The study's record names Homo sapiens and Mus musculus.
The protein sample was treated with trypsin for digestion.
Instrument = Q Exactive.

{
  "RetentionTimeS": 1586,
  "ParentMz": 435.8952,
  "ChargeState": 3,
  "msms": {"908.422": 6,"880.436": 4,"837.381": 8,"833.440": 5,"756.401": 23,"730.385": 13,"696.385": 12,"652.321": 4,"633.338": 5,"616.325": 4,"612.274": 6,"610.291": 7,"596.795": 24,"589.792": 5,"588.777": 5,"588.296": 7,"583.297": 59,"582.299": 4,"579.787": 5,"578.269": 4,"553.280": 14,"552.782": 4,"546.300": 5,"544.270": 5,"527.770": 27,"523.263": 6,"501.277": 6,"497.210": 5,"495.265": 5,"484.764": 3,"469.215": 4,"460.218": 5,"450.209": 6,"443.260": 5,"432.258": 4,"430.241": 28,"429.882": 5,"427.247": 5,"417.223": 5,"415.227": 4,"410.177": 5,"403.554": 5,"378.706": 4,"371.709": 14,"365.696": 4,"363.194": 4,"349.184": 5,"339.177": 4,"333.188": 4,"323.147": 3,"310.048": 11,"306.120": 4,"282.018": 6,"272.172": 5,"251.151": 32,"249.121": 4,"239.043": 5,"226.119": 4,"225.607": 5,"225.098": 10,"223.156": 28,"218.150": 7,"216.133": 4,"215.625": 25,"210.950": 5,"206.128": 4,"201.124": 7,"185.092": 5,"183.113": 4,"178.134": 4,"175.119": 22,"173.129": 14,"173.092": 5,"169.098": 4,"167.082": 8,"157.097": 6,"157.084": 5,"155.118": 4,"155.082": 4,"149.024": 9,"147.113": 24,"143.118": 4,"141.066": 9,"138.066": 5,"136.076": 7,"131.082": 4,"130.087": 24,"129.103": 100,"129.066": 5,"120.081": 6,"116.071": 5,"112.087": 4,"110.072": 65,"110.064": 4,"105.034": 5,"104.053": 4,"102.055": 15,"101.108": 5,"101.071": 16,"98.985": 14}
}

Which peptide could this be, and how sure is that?
ISSGQHLPHSSR - 99%

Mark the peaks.
110.07: Imm-H | 583.30: y5 | 596.80: y11++ | 175.12: y1 | 101.07: Imm-Q | 553.28: y10++ | 173.13: a2 | 696.39: y6 | 610.29: b6 | 201.12: b2 | 349.18: y3 | 417.22: y7++ | 544.27: y10-H2O++ | 410.18: internal SGQH | 833.44: y7 | 582.30: a6 | 183.11: b2-H2O | 112.09: Imm-R-NH3 | 469.22: y4-NH3 | 323.15: internal GQH

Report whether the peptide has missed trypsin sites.
Zero missed sites.

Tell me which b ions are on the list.
b2 and b6.

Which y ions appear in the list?
y1, y3, y5, y6, y7, y10 and y11.

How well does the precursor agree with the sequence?
Expected m/z 435.8935; deviation +4.0 ppm.